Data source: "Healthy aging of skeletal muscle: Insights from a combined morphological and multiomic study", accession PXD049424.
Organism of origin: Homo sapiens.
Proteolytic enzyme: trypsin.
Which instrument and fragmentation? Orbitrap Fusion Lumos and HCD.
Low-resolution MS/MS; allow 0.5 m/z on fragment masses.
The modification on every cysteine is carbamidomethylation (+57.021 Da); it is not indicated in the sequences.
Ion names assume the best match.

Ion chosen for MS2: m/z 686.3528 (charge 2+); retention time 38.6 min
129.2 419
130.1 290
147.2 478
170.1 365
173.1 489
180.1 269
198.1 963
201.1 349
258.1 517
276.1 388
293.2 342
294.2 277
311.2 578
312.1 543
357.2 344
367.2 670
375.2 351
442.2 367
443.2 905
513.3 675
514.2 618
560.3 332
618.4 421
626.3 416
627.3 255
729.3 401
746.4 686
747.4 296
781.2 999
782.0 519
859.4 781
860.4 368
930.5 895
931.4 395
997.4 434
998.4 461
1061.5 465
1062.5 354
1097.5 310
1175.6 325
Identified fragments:
y1 +K 147.2
y2 +E 276.1
y3 +V 375.2
y5 +NE 618.4
y6 +Q 746.4
y7 +I 859.4
y8 +A 930.5
y9 +M 1061.5
b2 +QS[Dehydrated] 198.1
b3 +I 311.2
b4 +M 442.2
b5 +A 513.3
b6 +I 626.3
b9 +QNE 997.4
y1-H2O 129.2
b2-H2O 180.1
b3-H2O 293.2
a2 170.1
y6 M+1 747.4
y7 M+1 860.4
y8 M+1 931.4
y9 M+1 1062.5
Proposed sequence: QS[Dehydrated]IMAIQNEVEK [moderate]